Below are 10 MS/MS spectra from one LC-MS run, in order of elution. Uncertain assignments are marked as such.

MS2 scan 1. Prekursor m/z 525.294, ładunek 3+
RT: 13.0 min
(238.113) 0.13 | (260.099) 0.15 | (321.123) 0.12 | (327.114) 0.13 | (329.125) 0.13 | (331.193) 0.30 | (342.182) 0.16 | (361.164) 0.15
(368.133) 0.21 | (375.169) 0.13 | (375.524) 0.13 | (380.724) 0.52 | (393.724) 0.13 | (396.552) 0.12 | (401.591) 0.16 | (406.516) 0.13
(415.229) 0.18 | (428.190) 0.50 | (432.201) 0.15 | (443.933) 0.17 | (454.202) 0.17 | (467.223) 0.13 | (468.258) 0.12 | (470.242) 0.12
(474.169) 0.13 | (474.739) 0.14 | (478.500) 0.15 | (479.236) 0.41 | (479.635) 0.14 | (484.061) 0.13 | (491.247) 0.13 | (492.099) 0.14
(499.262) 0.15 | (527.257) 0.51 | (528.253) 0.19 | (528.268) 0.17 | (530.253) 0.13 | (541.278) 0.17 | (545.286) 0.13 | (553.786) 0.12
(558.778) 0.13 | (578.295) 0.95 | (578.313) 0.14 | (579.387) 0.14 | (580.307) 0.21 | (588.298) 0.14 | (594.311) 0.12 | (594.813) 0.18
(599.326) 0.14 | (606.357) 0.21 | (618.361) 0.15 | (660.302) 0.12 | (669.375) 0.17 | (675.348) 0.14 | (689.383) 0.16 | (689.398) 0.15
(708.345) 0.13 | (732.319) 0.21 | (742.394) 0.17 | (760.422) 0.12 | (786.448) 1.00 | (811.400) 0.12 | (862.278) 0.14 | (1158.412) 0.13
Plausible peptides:
  VHS(-18.01)SGKPIPAC(+57.02)VVLK (confidence 45%)
  VHSS(-18.01)GKPIPAC(+57.02)VVLK (confidence 45%)
Neutral mass: 1572.860 Da
Annotated peaks (top candidate): 786.448 is y7, 669.375 is y13 2+, 432.201 is b5-H2O, 689.398 is y6, 618.361 is y5, 675.348 is b7, 578.313 is b6, 393.724 is y7 2+, 375.169 is b4-H2O, 558.778 is b11 2+

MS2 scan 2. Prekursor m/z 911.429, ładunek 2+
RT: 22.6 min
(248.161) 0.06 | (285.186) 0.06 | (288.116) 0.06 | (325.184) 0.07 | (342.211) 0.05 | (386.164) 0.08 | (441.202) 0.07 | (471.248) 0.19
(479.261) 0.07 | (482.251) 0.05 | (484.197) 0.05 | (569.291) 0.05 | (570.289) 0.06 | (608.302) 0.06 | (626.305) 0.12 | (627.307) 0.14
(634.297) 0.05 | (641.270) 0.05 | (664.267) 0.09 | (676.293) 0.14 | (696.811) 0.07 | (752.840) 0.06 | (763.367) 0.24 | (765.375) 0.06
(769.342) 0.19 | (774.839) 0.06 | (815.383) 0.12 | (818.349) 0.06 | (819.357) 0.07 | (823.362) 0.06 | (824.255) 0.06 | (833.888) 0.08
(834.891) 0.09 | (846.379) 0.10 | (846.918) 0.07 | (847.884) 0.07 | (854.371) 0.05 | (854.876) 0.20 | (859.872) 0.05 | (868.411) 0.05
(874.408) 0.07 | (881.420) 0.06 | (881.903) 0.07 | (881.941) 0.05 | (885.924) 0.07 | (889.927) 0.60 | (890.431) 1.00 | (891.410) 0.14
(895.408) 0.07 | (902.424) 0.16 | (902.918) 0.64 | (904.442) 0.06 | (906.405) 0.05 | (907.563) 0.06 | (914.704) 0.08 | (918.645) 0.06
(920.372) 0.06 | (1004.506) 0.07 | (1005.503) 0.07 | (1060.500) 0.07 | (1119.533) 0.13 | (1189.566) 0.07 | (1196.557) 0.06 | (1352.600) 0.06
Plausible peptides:
  LK(+43.01)GETMDLQHGSSFTK (confidence 85%)
  (+43.01)-LKGETMDLQHGSSFTK (confidence 5%)
Neutral mass: 1820.843 Da
Annotated peaks (top candidate): 902.918 is precursor-NH3 2+, 763.367 is y7, 769.342 is y14 2+, 471.248 is b4, 902.424 is precursor-H2O 2+, 891.410 is y8, 627.307 is b11 2+, 1119.533 is y10, 626.305 is y6, 846.379 is y15-NH3 2+, 1005.503 is y9 M+1, 1004.506 is y9, 874.408 is y8-NH3, 325.184 is b3-NH3, 248.161 is y2, 288.116 is internal-GET, 818.349 is b7, 285.186 is b2, 1196.557 is b10, 608.302 is y6-H2O, 482.251 is y4, 342.211 is b3, 569.291 is y5

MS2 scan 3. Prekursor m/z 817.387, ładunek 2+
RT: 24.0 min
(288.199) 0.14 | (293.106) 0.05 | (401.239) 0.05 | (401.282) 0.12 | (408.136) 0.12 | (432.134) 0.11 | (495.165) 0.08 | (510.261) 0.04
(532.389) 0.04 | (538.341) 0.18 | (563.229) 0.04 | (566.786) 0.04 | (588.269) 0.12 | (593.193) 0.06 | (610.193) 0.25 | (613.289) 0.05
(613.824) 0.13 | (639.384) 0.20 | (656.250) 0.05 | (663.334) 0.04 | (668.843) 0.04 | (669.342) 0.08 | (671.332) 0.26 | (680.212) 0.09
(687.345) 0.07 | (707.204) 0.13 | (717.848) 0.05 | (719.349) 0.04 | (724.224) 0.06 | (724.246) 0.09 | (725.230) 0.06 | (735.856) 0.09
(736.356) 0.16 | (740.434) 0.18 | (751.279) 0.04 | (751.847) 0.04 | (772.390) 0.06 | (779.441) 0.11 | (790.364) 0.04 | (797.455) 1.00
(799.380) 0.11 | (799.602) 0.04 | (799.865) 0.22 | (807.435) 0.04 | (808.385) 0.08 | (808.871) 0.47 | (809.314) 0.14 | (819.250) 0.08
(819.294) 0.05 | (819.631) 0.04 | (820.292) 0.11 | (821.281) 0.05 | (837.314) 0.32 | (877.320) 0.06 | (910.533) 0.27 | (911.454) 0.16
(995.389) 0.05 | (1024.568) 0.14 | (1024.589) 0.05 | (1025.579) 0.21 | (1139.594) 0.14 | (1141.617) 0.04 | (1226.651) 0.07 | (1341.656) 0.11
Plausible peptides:
  YEDSN(+0.98)NLGTTHLLR (confidence 85%)
  YEDSNN(+0.98)LGTTHLLR (confidence 15%)
Neutral mass: 1632.759 Da
Annotated peaks (top candidate): 797.455 is y7, 808.871 is precursor-NH3 2+, 837.314 is b7, 910.533 is y8, 671.332 is y12 2+, 610.193 is b5, 639.384 is y5, 538.341 is y4, 740.434 is y6, 288.199 is y2, 1139.594 is y10, 613.824 is y11 2+, 707.204 is b6-NH3, 401.282 is y3, 408.136 is b3, 820.292 is b7-NH3, 432.134 is internal-DSN(+0.98)N, 1341.656 is y12, 779.441 is y7-H2O, 724.246 is b6, 735.856 is y13 2+, 495.165 is b4, 808.385 is precursor-H2O 2+, 1226.651 is y11, 877.320 is b8-NH3, 995.389 is b9, 1024.589 is y9, 293.106 is b2, 819.294 is b7-H2O

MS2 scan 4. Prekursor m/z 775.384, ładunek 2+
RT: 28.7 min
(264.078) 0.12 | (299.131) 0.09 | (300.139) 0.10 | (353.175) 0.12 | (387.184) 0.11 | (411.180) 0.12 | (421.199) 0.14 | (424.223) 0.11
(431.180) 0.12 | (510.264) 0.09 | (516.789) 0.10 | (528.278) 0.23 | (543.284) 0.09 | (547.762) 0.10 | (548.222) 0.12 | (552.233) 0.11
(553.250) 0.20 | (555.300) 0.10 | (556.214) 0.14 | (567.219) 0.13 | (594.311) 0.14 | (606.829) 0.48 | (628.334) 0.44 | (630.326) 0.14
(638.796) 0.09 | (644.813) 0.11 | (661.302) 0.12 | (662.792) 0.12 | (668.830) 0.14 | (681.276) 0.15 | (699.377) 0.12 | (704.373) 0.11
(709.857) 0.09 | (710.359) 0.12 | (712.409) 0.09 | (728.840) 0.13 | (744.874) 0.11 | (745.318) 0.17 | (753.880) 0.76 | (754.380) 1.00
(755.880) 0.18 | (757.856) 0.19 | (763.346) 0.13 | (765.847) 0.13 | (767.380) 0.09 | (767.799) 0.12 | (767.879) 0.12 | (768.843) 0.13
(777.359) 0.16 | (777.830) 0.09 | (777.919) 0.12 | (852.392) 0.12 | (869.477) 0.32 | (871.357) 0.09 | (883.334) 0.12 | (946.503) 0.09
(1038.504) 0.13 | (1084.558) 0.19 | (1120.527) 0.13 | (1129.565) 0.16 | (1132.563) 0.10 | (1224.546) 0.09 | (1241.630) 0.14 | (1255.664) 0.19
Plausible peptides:
  MYKEEGLK(+43.01)AFYK (confidence 35%)
Neutral mass: 1548.753 Da
Annotated peaks: 628.334 is y10 2+, 869.477 is y7, 528.278 is y4, 1255.664 is y10, 681.276 is b5, 710.359 is y11 2+ M+1, 699.377 is y5, 510.264 is y4-H2O, 709.857 is y11 2+

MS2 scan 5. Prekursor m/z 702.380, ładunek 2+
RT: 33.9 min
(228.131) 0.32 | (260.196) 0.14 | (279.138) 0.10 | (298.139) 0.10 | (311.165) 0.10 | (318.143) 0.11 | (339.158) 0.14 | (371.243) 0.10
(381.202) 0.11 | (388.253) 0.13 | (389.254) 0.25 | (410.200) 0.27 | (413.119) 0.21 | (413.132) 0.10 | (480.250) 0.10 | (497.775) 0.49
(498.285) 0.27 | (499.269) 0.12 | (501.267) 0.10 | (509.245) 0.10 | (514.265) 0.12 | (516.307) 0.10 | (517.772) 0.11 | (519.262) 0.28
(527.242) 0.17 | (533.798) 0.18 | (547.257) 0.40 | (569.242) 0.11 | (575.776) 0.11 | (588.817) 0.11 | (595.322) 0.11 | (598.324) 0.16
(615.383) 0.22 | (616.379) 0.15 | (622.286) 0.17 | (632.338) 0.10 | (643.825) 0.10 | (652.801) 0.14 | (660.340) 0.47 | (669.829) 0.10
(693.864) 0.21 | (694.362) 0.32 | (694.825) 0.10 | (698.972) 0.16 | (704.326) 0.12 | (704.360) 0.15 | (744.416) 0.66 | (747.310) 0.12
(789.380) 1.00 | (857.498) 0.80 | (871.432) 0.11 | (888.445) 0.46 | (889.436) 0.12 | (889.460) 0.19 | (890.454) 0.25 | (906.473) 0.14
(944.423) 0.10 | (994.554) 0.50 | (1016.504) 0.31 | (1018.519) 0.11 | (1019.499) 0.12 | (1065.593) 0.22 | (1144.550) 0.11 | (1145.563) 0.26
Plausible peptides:
  LNQ(-17.03)AHLEVQQLK (confidence 35%)
  LNQ(-17.03)AHIEVQQLK (confidence 35%)
Neutral mass: 1402.745 Da
Annotated peaks (top candidate): 789.380 is b7, 857.498 is y7, 744.416 is y6, 994.554 is y8, 497.775 is y8 2+, 660.340 is b6, 888.445 is b8, 547.257 is b5, 694.362 is precursor-NH3 2+ M+1, 228.131 is b2, 1016.504 is b9, 519.262 is a5, 410.200 is b4, 1065.593 is y9, 615.383 is y5, 693.864 is precursor-NH3 2+, 339.158 is b3, 260.196 is y2, 388.253 is y3, 588.817 is y10 2+, 1144.550 is b10, 871.432 is b8-NH3, 311.165 is a3, 516.307 is y4

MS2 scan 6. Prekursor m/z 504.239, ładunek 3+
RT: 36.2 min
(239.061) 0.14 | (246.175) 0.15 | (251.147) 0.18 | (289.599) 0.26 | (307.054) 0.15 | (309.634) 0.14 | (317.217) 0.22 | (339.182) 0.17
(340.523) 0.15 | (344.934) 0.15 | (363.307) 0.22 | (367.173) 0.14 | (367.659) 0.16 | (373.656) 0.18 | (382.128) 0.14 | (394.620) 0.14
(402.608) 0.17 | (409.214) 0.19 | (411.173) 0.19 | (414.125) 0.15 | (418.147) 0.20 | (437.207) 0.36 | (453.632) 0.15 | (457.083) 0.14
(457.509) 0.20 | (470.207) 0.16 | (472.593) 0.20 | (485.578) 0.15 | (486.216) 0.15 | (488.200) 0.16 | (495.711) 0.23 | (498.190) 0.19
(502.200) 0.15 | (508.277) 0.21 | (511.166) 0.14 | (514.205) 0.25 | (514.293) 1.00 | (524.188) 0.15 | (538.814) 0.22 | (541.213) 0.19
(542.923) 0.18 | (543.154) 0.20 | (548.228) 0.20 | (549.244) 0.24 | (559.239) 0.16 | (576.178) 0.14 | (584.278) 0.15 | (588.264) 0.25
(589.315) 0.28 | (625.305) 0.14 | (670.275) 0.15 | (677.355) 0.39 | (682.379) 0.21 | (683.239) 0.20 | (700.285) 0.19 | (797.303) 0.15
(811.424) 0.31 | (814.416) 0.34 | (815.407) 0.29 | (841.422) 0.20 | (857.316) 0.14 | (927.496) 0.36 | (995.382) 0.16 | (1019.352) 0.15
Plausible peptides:
  SLTN(-17.03)DWEDHLAVK (confidence 35%)
Neutral mass: 1509.695 Da
Annotated peaks: 811.424 is y7, 514.205 is b5, 317.217 is y3, 682.379 is y6, 541.213 is b9 2+, 700.285 is b6, 246.175 is y2, 486.216 is a5

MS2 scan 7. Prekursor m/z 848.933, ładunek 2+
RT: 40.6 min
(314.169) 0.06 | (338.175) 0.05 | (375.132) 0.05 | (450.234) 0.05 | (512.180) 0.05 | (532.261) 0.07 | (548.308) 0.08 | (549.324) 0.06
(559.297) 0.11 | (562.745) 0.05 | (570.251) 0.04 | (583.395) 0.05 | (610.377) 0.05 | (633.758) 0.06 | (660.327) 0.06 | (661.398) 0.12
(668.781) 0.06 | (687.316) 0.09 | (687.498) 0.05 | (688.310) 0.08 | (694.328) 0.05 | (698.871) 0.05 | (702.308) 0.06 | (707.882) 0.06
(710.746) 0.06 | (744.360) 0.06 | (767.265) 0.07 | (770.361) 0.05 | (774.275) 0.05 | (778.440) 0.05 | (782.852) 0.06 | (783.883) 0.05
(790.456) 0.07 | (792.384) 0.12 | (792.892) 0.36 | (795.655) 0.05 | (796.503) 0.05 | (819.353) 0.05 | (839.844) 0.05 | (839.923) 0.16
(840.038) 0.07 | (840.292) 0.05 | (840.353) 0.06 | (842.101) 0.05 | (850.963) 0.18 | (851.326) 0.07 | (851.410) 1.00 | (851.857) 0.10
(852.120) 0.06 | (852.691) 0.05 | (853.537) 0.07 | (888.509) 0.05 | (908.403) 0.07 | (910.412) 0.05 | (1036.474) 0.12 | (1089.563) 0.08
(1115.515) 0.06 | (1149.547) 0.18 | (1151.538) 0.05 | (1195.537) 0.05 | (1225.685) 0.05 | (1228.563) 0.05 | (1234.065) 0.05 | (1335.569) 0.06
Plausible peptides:
  IPLSHLQVDGGMTSNK (confidence 80%)
Neutral mass: 1695.851 Da
Annotated peaks: 1149.547 is y11, 839.923 is precursor-H2O 2+, 1036.474 is y10, 792.384 is y15 2+, 661.398 is b6, 559.297 is b11 2+, 687.316 is y13 2+, 548.308 is b5, 908.403 is y9, 783.883 is y15-NH3 2+, 888.509 is b8, 694.328 is y7

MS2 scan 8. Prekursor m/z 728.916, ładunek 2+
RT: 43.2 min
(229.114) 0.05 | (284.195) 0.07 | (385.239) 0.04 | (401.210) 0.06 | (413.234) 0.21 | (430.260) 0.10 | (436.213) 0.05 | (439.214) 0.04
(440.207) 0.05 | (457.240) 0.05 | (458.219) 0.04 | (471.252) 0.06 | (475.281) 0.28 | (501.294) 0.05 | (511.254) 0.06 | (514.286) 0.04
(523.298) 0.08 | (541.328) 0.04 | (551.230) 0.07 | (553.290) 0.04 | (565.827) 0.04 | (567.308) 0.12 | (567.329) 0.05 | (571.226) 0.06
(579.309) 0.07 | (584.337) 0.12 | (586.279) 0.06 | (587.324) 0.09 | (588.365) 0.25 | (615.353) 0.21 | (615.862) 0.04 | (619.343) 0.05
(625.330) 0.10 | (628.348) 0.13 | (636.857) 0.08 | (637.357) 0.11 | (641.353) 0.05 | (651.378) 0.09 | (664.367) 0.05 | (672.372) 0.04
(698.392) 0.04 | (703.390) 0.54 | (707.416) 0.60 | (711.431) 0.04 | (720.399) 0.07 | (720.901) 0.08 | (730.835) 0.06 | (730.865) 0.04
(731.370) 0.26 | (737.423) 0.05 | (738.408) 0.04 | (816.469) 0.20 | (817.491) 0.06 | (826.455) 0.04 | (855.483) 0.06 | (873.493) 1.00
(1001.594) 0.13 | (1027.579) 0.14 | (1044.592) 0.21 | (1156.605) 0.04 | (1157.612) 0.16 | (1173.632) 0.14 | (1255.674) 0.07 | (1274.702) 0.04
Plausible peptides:
  LAVEK(+43.01)GIDLTQVK (confidence 90%)
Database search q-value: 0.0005 | Neutral mass: 1455.817 Da
Annotated peaks: 873.493 is y8, 703.390 is y6, 475.281 is y4, 588.365 is y5, 1044.592 is y9, 413.234 is b4, 816.469 is y7, 1173.632 is y10, 628.348 is y11-NH3 2+, 567.308 is b5-NH3, 584.337 is b5, 637.357 is y11 2+ M+1, 587.324 is y10 2+, 636.857 is y11 2+, 720.901 is precursor-NH3 2+ M+1, 284.195 is b3, 1255.674 is y11-NH3, 720.399 is precursor-NH3 2+, 471.252 is internal-AVEK(+43.01), 855.483 is y8-H2O, 229.114 is internal-VE, 641.353 is b6, 385.239 is a4, 458.219 is internal-DLTQ, 1156.605 is y10-NH3, 672.372 is y12 2+, 514.286 is y9-NH3 2+

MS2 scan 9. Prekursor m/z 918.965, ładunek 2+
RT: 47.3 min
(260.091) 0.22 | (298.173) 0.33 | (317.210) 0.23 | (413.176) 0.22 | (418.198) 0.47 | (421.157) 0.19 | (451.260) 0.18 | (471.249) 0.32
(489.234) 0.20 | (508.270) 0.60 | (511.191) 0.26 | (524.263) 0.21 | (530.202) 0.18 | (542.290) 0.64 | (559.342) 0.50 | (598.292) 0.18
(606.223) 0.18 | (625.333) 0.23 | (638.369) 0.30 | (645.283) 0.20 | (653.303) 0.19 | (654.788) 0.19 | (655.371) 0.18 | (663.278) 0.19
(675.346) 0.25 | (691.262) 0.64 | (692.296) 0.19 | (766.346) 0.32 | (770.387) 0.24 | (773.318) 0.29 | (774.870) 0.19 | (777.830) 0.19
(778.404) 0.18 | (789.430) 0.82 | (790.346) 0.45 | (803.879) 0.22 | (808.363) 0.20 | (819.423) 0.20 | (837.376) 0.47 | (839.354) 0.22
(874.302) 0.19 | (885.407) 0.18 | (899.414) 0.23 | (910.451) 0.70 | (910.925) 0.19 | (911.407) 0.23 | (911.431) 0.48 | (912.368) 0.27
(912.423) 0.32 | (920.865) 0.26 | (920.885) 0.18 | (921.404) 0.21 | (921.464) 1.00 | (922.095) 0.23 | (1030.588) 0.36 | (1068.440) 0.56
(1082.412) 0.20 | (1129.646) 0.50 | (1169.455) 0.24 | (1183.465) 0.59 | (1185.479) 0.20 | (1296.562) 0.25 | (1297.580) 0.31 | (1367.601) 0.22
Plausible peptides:
  GGSQTNYVLQTEELVAK (confidence 70%)
Neutral mass: 1835.915 Da
Annotated peaks: 789.430 is y7, 910.451 is precursor-NH3 2+, 691.262 is b7-NH3, 559.342 is y5, 1129.646 is y10, 790.346 is b8-NH3, 1030.588 is y9, 413.176 is b5-H2O

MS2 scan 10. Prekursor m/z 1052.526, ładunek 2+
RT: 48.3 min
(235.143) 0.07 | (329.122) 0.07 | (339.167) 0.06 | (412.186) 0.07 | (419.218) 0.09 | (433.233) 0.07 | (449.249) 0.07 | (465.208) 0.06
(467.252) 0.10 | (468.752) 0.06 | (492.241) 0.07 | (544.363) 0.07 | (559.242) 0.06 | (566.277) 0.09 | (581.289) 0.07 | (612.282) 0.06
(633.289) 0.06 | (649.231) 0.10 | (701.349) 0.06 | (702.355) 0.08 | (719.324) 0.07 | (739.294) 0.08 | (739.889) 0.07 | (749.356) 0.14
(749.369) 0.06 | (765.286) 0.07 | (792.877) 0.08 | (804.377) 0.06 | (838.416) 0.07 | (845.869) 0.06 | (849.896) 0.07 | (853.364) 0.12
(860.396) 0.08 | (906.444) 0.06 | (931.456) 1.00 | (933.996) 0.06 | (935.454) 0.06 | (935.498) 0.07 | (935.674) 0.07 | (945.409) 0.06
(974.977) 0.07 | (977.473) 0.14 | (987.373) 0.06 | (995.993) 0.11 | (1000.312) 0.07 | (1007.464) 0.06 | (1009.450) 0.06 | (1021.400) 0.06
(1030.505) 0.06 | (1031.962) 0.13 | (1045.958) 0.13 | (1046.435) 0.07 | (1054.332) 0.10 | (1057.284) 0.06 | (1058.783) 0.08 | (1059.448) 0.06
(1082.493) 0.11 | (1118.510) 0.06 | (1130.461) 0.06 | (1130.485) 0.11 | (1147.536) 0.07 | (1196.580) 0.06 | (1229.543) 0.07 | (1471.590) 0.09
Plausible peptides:
  LQPQPSGVTIDESFITENK with an M+1 precursor (confidence 40%)
Neutral mass: 2103.037 Da (M+1 peak)
Annotated peaks: 931.456 is y17 2+, 1082.493 is y9, 467.252 is b4, 838.416 is y7, 449.249 is b4-H2O

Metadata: Recorded for this sample: organism: Macaca fascicularis; material: sperm. Cleaved with trypsin. Instrument used: timsTOF Pro.